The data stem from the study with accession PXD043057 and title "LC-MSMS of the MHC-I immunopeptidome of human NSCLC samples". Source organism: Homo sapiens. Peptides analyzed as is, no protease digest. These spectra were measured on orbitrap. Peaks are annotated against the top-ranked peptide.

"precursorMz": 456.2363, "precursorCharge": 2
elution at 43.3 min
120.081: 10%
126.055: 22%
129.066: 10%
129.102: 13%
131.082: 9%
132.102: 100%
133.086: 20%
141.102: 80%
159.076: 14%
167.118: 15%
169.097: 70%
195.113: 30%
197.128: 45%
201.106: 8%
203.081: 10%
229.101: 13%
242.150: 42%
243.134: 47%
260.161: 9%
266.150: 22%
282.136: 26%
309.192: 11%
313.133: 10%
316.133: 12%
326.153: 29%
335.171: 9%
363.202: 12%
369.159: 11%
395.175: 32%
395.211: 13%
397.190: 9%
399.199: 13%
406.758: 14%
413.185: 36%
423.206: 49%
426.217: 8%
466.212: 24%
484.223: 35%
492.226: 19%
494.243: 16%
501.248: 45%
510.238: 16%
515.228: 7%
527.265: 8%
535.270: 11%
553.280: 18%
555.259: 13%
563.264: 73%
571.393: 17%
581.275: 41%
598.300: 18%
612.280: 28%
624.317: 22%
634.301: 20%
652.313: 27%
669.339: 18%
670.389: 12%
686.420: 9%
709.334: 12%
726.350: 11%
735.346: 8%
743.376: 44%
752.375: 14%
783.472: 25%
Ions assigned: {"132.102": "y1+ +L", "260.161": "y2+ +Q", "743.376": "y7+", "169.097": "b2+ +AP", "266.150": "b3+ +P", "363.202": "b4+ +P", "494.243": "b5+ +M", "581.275": "b6+ +S", "652.313": "b7+ +A", "242.150": "y2-H2O+", "243.134": "y2-NH3+", "726.350": "y7-NH3+", "563.264": "b6-H2O+", "634.301": "b7-H2O+", "141.102": "a2+", "553.280": "a6+", "624.317": "a7+", "316.133": "internal-PMS", "326.153": "internal-PPM", "413.185": "internal-PPMS", "423.206": "internal-PPPM", "484.223": "internal-PPMSA", "510.238": "internal-PPPMS", "515.228": "internal-PMSAQ", "612.280": "internal-PPMSAQ"}
Top candidate: APPPMSAQL - 98%
Molecular formula: C40H66N10O12S; Error: -0.2 ppm; Matched intensity: 58%; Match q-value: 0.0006; From protein: Splicing factor 3B subunit 2 (SF3B2, Q13435); Residues whose order the peaks leave open: A1-P2